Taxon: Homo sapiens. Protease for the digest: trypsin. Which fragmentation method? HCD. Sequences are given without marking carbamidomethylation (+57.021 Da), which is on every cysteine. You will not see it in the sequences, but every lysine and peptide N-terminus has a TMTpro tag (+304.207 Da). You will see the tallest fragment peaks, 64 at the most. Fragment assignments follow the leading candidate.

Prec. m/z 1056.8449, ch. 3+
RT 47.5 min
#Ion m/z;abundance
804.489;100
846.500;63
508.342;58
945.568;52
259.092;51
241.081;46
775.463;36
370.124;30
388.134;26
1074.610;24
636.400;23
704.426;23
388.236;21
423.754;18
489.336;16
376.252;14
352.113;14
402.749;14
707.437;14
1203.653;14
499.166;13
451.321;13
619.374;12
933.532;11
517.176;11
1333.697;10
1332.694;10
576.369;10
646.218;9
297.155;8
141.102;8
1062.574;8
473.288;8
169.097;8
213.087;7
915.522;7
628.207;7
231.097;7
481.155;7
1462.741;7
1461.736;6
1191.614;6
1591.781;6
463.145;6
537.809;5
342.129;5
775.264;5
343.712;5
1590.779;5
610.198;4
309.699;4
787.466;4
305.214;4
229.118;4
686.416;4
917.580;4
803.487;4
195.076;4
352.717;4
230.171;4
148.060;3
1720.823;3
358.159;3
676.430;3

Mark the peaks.
451.32 y1 +K; 508.34 y2 +G; 636.40 y3 +Q; 707.44 y4 +A; 804.49 y5 +P; 402.75 y5++; 933.53 y6 +E; 1062.57 y7 +E; 1191.61 y8 +E; 376.25 b1 +A; 489.34 b2 +L; 576.37 b3 +S; 704.43 b4 +Q; 775.46 b5 +A; 846.50 b6 +A; 945.57 b7 +V; 1074.61 b8 +E; 1203.65 b9 +E; 1332.69 b10 +E; 1461.74 b11 +E; 1590.78 b12 +E; 619.37 y3-NH3; 787.47 y5-NH3; 915.52 y6-H2O; 686.42 b4-H2O; 676.43 a4; 917.58 a7; 141.10 internal PA-CO; 169.10 internal PA; 229.12 internal VE; 231.10 internal EE-CO; 241.08 internal EE-H2O; 259.09 internal EE; 297.16 internal PAQ; 358.16 internal VEE; 370.12 internal EEE-H2O; 388.13 internal EEE; 517.18 internal EEEE; 305.21 whole tag; 1333.70 b10 isotope; 1462.74 b11 isotope; 1591.78 b12 isotope

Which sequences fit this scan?
ALSQAAVEEEEEEEEEEEPAQGK
How sure: 99%